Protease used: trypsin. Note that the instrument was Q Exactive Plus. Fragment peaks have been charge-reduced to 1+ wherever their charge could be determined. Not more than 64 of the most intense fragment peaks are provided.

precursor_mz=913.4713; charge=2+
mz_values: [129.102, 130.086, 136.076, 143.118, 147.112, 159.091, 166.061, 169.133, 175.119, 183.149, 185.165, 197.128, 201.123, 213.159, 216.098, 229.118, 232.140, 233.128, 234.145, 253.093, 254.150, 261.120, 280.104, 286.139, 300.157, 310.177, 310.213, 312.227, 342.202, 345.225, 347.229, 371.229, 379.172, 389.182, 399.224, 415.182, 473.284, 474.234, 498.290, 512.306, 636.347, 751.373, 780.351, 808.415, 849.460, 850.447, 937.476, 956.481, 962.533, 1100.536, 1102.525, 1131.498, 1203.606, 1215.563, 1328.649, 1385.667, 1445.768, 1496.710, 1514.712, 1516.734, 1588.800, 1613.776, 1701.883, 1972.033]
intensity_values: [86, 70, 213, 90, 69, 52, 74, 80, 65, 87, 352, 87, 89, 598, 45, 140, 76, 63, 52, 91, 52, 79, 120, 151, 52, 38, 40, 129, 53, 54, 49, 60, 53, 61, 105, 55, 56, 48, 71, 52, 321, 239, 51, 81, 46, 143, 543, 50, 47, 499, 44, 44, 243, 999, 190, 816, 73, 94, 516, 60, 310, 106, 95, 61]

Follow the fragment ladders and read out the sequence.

The precursor m/z of 913.4713 at charge 2+ translates to a neutral mass of 1824.928 Da.

y ions read from the C-terminal end; the starting point is water plus a proton (19.018):
y1 175.119: +156.101 = R
y2 232.140: +57.021 = G
y3 345.225: +113.085 = L/I
y4 473.284: +128.059 = Q
y5 636.347: +163.063 = Y
y6 751.373: +115.026 = D
y7 850.447: +99.074 = V
y8 937.476: +87.029 = S
y9 1100.536: +163.060 = Y
y10 1215.563: +115.027 = D
y11 1328.649: +113.086 = L/I
y12 1385.667: +57.018 = G
y13 1514.712: +129.045 = E
y14 1613.776: +99.064 = V
MH+ - last y ion: 212.16 = possibly L/I + V

In the b series, reading runs from the N-terminus and begins at a proton (1.007):
b2 213.159: +212.152 = possibly L/I + V
b3 312.227: +99.068 = V
b? 498.290: +186.063 = possibly W, or A + D, or E + G

Sequence with mass gaps: [212.152 Da]VEGLDYSVDYQLGR. Any L could be I.

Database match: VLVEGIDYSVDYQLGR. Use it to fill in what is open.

212.152: VL, 212.152 by calculation
Total: 1824.926 Da calculated, 1824.928 Da from the precursor.

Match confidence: very high
Assigned peaks:
ion	m/z
imm. Y	136.076
y1	175.119
a2	185.165
internal VE-CO	201.123
b2	213.159
internal VE	229.118
y2	232.140
internal VEG	286.139
internal EGI	300.157
b3	312.227
internal LVE	342.202
y3	345.225
internal LVEG	399.224
internal EGID	415.182
y4	473.284
b5	498.290
y5	636.347
y6	751.373
y7	850.447
y8	937.476
y9	1100.536
y10	1215.563
y11	1328.649
y12	1385.667
y13-H2O	1496.710
y13	1514.712
y14	1613.776